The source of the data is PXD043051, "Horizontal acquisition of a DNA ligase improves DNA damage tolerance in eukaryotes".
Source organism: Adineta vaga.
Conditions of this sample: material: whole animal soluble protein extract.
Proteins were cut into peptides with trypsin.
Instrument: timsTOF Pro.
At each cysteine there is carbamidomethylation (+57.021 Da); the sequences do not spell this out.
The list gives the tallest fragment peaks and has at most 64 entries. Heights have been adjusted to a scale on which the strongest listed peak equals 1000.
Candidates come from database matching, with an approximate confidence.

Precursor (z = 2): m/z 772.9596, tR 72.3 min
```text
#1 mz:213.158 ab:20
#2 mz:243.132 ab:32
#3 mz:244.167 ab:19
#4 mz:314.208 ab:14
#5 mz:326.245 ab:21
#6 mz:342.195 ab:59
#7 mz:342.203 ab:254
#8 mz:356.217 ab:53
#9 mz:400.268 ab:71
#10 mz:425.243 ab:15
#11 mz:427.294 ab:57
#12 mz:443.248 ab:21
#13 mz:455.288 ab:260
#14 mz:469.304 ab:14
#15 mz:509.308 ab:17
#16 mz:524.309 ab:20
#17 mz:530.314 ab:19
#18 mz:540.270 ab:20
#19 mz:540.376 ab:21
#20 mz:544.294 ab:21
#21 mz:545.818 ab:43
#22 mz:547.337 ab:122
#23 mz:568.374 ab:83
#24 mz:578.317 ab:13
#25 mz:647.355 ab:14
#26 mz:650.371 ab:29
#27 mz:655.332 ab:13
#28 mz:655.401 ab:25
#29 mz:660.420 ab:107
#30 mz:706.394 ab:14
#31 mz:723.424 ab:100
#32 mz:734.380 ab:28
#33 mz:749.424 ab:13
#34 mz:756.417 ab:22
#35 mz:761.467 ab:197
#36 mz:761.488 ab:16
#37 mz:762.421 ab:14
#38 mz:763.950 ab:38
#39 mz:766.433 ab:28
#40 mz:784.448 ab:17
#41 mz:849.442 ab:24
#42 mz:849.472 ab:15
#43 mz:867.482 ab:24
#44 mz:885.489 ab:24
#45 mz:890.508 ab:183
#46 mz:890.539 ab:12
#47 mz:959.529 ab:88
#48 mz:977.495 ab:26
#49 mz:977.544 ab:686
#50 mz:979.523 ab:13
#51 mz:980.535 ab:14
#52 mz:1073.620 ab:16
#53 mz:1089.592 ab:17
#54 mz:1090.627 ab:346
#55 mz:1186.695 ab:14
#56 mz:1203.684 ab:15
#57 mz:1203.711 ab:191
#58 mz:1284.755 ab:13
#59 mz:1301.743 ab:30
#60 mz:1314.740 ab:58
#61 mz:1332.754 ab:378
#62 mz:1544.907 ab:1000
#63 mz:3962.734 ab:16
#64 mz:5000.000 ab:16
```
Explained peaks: y2 (244.167); y3 (400.268); y4 (547.337); y5 (660.420); y6 (761.467); y7 (890.508); y8 (977.544); y9 (1090.627); y9^2 (545.818); y10 (1203.711); y11 (1332.754); y12^2 (723.424); b2 (213.158); b3 (342.203); b4 (455.288); b5 (568.374); b6 (655.401); b7 (784.448); b8 (885.489); b11 (1301.743); y4-NH3 (530.314); y8-H2O (959.529); y10-NH3 (1186.695); y11-H2O (1314.740); b7-H2O (766.433); b8-H2O (867.482); a3 (314.208); a4 (427.294); a5 (540.376); prec-H2O^2 (763.950); prec (1544.907); int. IE (243.132); int. IEL (356.217); int. ELLS (443.248); int. IELL (469.304)
ID: VIELLSETIFRPK, probability 99%
PTMs: none; Chemical formula: C72H121N17O20; Calculated mass: 1543.8974 Da; Mass error: +4.7 ppm; Explained intensity: 90%; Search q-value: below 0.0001; Precursor neutral mass: 1543.905 Da; Residues whose order the peaks leave open: P12-K13